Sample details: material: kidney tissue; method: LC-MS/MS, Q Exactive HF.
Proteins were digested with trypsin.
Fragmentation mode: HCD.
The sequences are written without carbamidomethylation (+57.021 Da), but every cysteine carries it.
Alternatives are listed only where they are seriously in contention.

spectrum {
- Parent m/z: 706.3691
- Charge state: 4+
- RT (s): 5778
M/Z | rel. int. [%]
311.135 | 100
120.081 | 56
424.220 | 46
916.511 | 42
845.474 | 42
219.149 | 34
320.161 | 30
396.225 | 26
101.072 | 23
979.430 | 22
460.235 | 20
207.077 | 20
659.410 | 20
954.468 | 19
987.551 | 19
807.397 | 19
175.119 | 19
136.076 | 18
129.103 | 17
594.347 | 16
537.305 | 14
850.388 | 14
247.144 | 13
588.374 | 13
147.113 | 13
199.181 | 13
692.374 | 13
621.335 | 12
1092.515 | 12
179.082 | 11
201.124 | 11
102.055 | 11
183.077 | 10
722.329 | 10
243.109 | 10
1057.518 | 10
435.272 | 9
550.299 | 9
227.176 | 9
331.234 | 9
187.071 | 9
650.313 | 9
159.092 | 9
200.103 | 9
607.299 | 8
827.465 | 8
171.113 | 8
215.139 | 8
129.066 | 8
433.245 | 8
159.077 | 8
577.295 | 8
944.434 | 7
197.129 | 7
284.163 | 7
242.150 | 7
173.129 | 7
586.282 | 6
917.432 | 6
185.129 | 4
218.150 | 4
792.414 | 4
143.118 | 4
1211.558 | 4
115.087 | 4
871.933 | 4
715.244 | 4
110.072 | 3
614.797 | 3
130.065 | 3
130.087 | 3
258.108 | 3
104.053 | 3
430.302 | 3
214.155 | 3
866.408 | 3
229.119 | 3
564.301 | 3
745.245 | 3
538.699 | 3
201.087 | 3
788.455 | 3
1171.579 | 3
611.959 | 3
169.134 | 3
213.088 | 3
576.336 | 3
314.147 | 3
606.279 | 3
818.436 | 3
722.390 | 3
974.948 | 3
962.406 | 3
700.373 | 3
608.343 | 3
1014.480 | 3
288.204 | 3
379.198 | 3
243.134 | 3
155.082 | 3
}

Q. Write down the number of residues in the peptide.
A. Length: 28 residues.

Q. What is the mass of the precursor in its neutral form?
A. Computed: 2821.447 Da. Method: (m/z − 1.00728) × 4.

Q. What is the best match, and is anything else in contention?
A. [Gln->pyro-Glu]-QAQILASEAEKAEQINQAAGEASAVLAK (0.99)

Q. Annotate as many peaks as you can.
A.
immonium Q 101.072
immonium E 102.055
y1-H2O 129.103
y1-NH3 130.087
y1 147.113
a2 155.082
b2 183.077
int(AAG) 200.103
y2-NH3 201.124
y2 218.150
int(AGE) 258.108
b3 311.135
int(NQA) 314.147
y3 331.234
a4 396.225
b4 424.220
y4 430.302
b5 537.305
y6 588.374
b6 608.343
y7 659.410
y8 788.455
b8-NH3 807.397
y9-H2O 827.465
y9 845.474
y10 916.511
y11 987.551

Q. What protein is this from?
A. Stomatin-like protein 2, mitochondrial (STOML2, Q9UJZ1), residues 223 to 250.

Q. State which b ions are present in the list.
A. b2, b3, b4, b5 and b6.